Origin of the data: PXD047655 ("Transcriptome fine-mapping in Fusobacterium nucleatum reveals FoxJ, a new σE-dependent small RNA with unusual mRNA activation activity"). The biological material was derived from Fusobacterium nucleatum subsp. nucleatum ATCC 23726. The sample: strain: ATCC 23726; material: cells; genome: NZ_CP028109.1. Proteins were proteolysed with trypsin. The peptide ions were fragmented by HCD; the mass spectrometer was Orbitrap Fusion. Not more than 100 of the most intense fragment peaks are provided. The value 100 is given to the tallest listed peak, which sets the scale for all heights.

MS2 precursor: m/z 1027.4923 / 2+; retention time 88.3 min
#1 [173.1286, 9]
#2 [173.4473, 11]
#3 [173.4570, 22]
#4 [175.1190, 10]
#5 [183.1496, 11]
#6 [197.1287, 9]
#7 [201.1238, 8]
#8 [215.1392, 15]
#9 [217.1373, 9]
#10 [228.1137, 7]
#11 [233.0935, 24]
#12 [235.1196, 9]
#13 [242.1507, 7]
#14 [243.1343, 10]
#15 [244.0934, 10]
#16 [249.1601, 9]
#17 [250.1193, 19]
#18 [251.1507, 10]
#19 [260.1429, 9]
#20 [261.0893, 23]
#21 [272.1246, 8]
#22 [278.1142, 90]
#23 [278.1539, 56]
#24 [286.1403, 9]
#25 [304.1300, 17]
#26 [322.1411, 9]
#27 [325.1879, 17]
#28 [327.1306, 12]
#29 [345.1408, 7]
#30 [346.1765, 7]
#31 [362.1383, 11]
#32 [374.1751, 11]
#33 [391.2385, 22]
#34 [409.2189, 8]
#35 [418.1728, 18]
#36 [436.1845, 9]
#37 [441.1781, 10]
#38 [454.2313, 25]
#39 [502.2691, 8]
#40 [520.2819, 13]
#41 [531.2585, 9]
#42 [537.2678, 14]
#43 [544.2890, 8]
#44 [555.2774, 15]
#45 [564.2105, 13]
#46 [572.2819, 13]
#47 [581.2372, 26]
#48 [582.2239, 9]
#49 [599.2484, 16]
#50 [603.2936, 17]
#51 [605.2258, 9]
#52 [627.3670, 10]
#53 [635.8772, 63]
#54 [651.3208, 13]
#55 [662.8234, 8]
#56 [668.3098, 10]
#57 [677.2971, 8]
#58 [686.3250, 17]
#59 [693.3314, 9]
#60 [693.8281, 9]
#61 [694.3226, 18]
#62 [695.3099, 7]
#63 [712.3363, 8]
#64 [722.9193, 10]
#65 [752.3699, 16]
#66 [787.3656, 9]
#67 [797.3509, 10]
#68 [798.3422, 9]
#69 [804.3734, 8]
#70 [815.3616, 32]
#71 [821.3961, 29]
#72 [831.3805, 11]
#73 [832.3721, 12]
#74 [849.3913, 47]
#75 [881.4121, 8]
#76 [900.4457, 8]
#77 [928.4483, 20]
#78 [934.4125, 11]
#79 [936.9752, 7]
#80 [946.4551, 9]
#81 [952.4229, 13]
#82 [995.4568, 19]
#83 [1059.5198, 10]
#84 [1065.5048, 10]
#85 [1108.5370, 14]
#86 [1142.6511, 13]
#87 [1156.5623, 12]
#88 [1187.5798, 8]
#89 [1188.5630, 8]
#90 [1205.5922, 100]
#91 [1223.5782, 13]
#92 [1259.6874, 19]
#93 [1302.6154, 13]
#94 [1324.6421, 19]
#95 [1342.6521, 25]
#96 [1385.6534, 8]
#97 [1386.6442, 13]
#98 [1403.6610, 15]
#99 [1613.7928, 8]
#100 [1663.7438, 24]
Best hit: YNYGTIHPINETMELMK, probability 99%
Modified residues: none
Chemical formula: C91H140N22O28S2
Calculated monoisotopic mass: 2052.9649 Da
Precursor error: +2.5 ppm
Intensity explained: 63%
Bond coverage: 13 of 16
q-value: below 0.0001
Fragment assignments:
278.1539 y2
391.2385 y3
520.2819 y4
651.3208 y5
752.3699 y6
881.4121 y7
995.4568 y8
1108.5370 y9
1205.5922 y10
1342.6521 y11
1613.7928 y14
278.1142 b2
441.1781 b3
599.2484 b5
712.3363 b6
849.3913 b7
1059.5198 b9
1302.6154 b11
1403.6610 b12
1663.7438 b14
832.3721 b14²⁺
260.1429 y2-H2O
502.2691 y4-H2O
1187.5798 y10-H2O
1188.5630 y10-NH3
1324.6421 y11-H2O
662.8234 y11-H2O²⁺
261.0893 b2-NH3
581.2372 b5-H2O
582.2239 b5-NH3
694.3226 b6-H2O
695.3099 b6-NH3
831.3805 b7-H2O
1385.6534 b12-H2O
1386.6442 b12-NH3
693.3314 b12-H2O²⁺
693.8281 b12-NH3²⁺
250.1193 a2
821.3961 a7
197.1287 internal-TI-H2O
215.1392 internal-TI
235.1196 internal-HP
243.1343 internal-EL
244.0934 internal-NE
251.1507 internal-IH
304.1300 internal-YGT-H2O
322.1411 internal-YGT
325.1879 internal-PIN
327.1306 internal-NET-H2O
345.1408 internal-NET
362.1383 internal-ETM
374.1751 internal-MEL
409.2189 internal-GTIH
436.1845 internal-NYGT
454.2313 internal-PINE
555.2774 internal-PINET